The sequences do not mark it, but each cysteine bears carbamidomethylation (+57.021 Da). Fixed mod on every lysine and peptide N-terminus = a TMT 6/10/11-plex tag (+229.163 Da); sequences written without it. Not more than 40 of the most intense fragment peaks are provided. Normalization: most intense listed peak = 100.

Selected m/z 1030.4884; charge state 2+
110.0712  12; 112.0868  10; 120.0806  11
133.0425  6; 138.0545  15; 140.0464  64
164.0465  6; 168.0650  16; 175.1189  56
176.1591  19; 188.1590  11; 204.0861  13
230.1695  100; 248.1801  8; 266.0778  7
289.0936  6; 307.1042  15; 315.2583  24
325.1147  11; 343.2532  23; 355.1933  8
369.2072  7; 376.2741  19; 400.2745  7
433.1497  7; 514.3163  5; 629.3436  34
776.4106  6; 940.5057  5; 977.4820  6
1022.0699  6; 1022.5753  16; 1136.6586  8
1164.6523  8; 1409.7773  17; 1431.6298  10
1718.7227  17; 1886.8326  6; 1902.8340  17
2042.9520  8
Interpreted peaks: y1 +R (175.12), y13 (1431.63), b1 +I (343.25), b2 +G (400.27), b3 +N (514.32), b4 +D (629.34), b5 +F (776.41), b7 +SN (977.48), y3-17 (433.15), a1 (315.26), imm. R-17 (112.09), imm. F (120.08), imm. C(cam) (133.04), whole tag (230.17)
Likeliest peptide: IGNDFSNGGSLAFTCDR (prob. 0.90)
Mods: only the fixed ones | Calculated mass: 2058.9632 Da | Precursor mass error: -0.5 ppm | Share of listed intensity explained: 47% | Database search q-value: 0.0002 | From protein: Sushi/von Willebrand factor type A/EGF/pentraxin domain-containing 1 (NEMVEDRAFT_v1g199450, A7RMV0) | Protein positions: 306-322 | Taxon: Nematostella vectensis

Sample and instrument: The biological source of the sample is Nematostella vectensis. The sample: material: decellularized mesoglea (extracellular matrix). The protein sample was treated with trypsin for digestion. Instrument = Q Exactive.